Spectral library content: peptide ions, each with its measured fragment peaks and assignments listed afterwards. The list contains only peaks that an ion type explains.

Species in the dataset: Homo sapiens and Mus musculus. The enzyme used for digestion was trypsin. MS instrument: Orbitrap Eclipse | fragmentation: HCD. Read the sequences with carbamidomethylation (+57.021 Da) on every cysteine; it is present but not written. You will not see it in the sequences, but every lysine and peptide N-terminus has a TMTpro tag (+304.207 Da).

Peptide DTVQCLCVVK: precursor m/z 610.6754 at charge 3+
232.11	17	int. CV-CO
246.13	13	int. CL-CO
260.11	5	int. CV
274.12	9	int. CL
305.21	12	intact tag
420.24	21	b1
451.32	86	y1
493.29	5	a2
503.28	10	b2-H2O
521.29	69	b2
550.39	90	y2
592.36	19	a3
602.35	11	b3-H2O
620.36	100	b3
649.46	28	y3
720.42	9	a4
748.42	88	b4
809.49	24	y4
880.45	11	a5
908.45	37	b5
1021.53	9	b6
Certainty: very strong, 99%

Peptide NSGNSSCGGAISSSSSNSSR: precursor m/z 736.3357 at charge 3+
157.06	5	int. SS-H2O
175.07	5	int. SS
175.12	11	y1
218.06	5	int. CG
262.15	6	y2
275.08	17	int. CGG
349.18	6	y3
419.26	20	b1
506.29	13	b2
550.26	7	y5
563.31	24	b3
637.29	15	y6
649.36	5	a4
677.35	41	b4
724.32	19	y7
746.38	10	b5-H2O
764.39	21	b5
793.34	5	y8-H2O
811.35	35	y8
823.42	7	a6
833.41	17	b6-H2O
851.42	19	b6
880.38	13	y9-H2O
898.39	100	y9
1082.51	6	y11
1125.49	12	b9
1139.53	8	y12
1168.53	5	a10
1196.54	22	b10
Certainty: very strong, 99%

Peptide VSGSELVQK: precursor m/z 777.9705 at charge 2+
305.21	61	intact tag
376.29	51	a1
404.28	83	b1
451.32	66	y1
491.31	22	b2
548.34	11	b3
561.37	9	y2-H2O
562.35	20	y2-NH3
579.38	57	y2
607.37	8	a4
635.37	21	b4
678.45	43	y3
736.42	20	a5
746.40	6	b5-H2O
764.41	100	b5
791.53	19	y4
849.50	17	a6
877.49	96	b6
920.57	8	y5
948.57	9	a7
976.56	64	b7
1064.63	12	y7
1104.62	21	b8
1151.66	31	y8
Certainty: very strong, 99%

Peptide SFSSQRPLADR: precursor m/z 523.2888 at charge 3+
120.08	25	immonium F
158.09	12	y1-NH3
175.12	100	y1
305.21	22	intact tag
361.18	9	y3
392.25	21	b1
397.21	8	int. PLAD
539.32	15	b2
571.32	60	y5
626.35	12	b3
925.49	9	y8-NH3
1012.52	13	y9-NH3
1013.52	16	y9-NH3 13C
1159.59	11	y10-NH3
Certainty: very strong, 99%